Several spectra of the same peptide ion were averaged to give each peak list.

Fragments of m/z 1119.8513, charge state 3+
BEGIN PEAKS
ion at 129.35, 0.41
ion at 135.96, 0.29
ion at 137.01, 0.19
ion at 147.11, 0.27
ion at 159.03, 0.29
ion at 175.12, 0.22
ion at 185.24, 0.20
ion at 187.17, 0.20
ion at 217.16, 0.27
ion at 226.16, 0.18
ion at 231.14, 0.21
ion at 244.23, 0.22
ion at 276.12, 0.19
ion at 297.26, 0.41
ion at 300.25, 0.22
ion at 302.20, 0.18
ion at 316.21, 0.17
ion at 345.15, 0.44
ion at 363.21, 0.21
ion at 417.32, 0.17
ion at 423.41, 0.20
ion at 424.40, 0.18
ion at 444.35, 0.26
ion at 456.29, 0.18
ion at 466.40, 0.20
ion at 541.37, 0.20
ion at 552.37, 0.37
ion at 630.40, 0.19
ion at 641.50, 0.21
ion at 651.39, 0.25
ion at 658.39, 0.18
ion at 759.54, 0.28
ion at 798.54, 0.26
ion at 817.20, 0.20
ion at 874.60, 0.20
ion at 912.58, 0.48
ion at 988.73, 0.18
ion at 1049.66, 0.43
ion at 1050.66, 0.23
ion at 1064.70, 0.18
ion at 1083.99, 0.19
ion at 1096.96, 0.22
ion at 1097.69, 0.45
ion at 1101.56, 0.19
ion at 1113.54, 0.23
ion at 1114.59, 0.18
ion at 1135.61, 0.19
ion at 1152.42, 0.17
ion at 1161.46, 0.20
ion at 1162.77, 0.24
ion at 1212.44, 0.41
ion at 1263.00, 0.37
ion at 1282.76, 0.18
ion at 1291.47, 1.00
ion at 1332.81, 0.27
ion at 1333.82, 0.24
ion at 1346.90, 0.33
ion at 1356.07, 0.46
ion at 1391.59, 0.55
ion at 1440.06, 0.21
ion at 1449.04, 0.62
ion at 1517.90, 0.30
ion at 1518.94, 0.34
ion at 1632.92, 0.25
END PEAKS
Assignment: GAFSVDAEGTTESETQDDGQGLLHNFVEYIK (secure, 99%)
Mods: none | Calculated monoisotopic mass: 3356.5321 Da | Share of listed intensity explained: 58% | Residues the ladder does not order: G1-F3, S13-Q16, G19-Q20, G21-L22, Y29-I30
Peak identities:
- y1, 147.11
- b3, 276.12
- b4-H2O, 345.15
- b4, 363.21
- y3, 423.41
- b5-H2O, 444.35
- y4, 552.37
- b7-H2O, 630.40
- y5, 651.39
- y13++ or b8-H2O, 759.54
- y6, 798.54
- y14++, 817.20
- y15++, 874.60
- y7, 912.58
- y8, 1049.66
- y8 iso1, 1050.66
- y19++, 1096.96
- y20++, 1161.46
- y9, 1162.77
- y21++, 1212.44
- y22++, 1263.00
- y23++, 1291.47
- y11, 1332.81
- y11 iso1, 1333.82
- y24-H2O++, 1346.90
- y24++, 1356.07
- y25++, 1391.59
- y26++, 1449.04
- y13, 1517.90
- y13 iso1, 1518.94
- y14, 1632.92

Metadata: The sample is from Zea mays. Tandem mass spectra were obtained by HCD. Expect fragment mass errors of up to 0.5 m/z.